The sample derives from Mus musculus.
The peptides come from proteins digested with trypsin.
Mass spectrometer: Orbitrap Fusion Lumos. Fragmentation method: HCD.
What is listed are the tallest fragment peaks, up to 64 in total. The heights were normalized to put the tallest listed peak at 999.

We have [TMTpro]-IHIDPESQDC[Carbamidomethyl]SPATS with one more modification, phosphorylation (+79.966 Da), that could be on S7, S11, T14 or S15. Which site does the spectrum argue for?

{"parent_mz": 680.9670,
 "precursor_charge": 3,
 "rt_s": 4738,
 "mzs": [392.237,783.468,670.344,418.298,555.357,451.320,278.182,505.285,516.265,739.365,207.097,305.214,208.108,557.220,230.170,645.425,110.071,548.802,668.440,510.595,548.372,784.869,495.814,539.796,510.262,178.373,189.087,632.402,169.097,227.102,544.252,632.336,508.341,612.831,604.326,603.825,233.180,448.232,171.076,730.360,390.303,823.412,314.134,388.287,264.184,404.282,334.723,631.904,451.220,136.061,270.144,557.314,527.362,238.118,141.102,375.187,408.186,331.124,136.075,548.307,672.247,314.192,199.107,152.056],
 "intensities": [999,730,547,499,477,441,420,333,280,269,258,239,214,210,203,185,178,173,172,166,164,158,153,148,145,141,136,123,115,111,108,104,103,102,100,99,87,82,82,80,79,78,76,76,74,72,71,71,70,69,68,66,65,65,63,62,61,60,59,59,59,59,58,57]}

A fit to y2 at 207.097 and y4 at 375.187 is obtained with S11 and not with T14. The site that agrees with b7++ at 548.802, b8++ at 612.831 and b9++ at 670.344 is S11 and not S7. S11, not S15, is consistent with y2 at 207.097 and y4 at 375.187. S11 is the site: [TMTpro]-IHIDPESQDC[Carbamidomethyl]S[Phospho]PATS.

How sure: 98%
Annotated peaks:
- imm(H), 110.071
- internal PA-CO, 141.102
- internal PA, 169.097
- y2-H2O, 189.087
- internal PE-CO, 199.107
- y2, 207.097
- internal PE, 227.102
- internal PAT, 270.144
- b2++, 278.182
- whole tag, 305.214
- internal PES, 314.134
- internal SQD, 331.124
- b3++, 334.723
- y4, 375.187
- a1, 390.303
- b4++, 392.237
- b1, 418.298
- b6++, 505.285
- a2, 527.362
- b7-H2O++, 539.796
- b7++, 548.802
- b2, 555.357
- internal PESQD, 557.220
- b8-H2O++, 603.825
- b8-H2O++ 13C, 604.326
- b8++, 612.831
- b3, 668.440
- b9++, 670.344
- b4, 783.468
- b11-H3PO4++, 784.869